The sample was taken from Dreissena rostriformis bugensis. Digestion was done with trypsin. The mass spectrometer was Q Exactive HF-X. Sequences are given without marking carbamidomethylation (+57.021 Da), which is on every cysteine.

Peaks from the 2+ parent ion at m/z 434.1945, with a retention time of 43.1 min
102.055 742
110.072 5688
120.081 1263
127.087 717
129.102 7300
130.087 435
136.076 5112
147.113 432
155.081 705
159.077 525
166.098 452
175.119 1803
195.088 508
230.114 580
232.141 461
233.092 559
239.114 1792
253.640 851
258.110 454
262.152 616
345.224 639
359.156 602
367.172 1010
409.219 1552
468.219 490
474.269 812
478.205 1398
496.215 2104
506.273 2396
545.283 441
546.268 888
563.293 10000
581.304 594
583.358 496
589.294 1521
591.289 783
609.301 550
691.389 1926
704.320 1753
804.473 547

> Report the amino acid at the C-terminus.
R, that is, arginine.

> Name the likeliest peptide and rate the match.
1. YDDELGR, probability 99%

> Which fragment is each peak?
136.08: immonium Y | 175.12: y1+ | 704.32: y6+ | 589.29: y5+ | 474.27: y4+ | 102.06: immonium E | 345.22: y3+ | 232.14: y2+
Probably mixed in: HTGAELKGPFSR (3+, m/z 433.90): 239.11: b2+ | 262.15: y2+ | 367.17: b4+ | 409.22: y3+ | 496.22: b5+ | 506.27: y4+ | 563.29: y5+ | 609.30: b6+ | 691.39: y6+ | 804.47: y7+